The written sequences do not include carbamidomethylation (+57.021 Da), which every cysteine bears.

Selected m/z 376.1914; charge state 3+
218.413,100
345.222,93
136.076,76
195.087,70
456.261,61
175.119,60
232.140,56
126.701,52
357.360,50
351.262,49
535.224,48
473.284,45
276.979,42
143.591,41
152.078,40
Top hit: GHTDAATQLGR
Chance of being right: 0.99
Modified residues: none
Molecular formula: C45H75N17O17
Calculated mass: 1125.5527 Da
Precursor mass error: -0.3 ppm
Intensity explained: 49%
Cleavages seen: 5 of 10
Fragment annotation: 175.119 (y1); 232.140 (y2); 345.222 (y3); 473.284 (y4); 195.087 (b2); 456.261 (y4-NH3); 535.224 (b6-H2O)

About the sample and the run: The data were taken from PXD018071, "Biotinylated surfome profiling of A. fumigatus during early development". Sample: Aspergillus fumigatus CEA10. Recorded for this sample: strain: CEA10; extract: SDS buffer extract. Digested with trypsin. Instrument: Q Exactive HF.